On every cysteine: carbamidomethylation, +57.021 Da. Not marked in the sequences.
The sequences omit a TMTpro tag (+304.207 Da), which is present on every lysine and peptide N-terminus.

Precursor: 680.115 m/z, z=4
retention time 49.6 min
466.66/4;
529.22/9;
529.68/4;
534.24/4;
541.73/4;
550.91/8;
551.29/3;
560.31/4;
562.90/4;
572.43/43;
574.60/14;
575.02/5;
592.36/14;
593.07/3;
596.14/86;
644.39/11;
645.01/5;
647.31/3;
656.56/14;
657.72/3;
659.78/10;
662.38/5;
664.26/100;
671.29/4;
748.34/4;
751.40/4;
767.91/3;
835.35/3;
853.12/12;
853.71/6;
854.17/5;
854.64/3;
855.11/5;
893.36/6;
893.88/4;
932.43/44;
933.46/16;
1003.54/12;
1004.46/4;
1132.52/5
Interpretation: AM(+15.99)VEKPAPHEAPSTLACAGR (probable)
Mods: oxidation on M2
Calculated mass: 2716.4286 Da
Bonds covered: 9 of 19
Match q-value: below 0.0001
Fragment ions: y5 = 534.24, y6 = 647.31, y7 = 748.34, y8 = 835.35, y9 = 932.43, y10 = 1003.54, y11 = 1132.52, y15²⁺ = 767.91, y16³⁺ = 656.56, b4 = 751.40, b5²⁺ = 592.36, b10³⁺ = 572.43, b11³⁺ = 596.14, y9 iso1 = 933.46, y10 iso1 = 1004.46

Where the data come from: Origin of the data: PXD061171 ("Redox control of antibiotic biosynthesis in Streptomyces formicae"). Sample origin: Streptomyces formicae. Sample details: material: whole-cell biomass; medium: SFM agar; time: 5 days growth. Cleavage enzyme: trypsin. Acquisition: CID on Orbitrap Eclipse. Fragment m/z values are accurate only to about 0.5.